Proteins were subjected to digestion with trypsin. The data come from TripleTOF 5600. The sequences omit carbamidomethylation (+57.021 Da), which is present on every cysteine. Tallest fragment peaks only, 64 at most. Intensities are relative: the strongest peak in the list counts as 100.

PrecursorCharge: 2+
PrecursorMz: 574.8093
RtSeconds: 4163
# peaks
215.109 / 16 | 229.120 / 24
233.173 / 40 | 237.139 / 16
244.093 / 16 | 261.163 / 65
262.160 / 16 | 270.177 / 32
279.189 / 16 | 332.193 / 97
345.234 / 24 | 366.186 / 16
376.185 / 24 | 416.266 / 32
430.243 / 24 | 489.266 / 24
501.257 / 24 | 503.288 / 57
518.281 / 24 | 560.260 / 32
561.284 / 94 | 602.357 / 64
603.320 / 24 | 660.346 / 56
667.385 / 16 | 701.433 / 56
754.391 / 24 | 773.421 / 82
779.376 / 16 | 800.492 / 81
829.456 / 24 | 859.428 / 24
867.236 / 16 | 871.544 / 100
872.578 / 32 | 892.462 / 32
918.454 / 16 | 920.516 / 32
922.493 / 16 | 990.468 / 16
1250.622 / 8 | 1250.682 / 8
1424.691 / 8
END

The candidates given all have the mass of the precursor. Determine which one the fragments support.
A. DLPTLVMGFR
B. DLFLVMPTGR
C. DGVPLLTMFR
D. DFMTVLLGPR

DLFLVMPTGR, labeled B.

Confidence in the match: confident, 99%
Peak assignments: b2 at 229.120; b3 at 376.185; y4 at 430.243; b4 at 489.266; y5 at 561.284; y6 at 660.346; y7 at 773.421; y8 at 920.516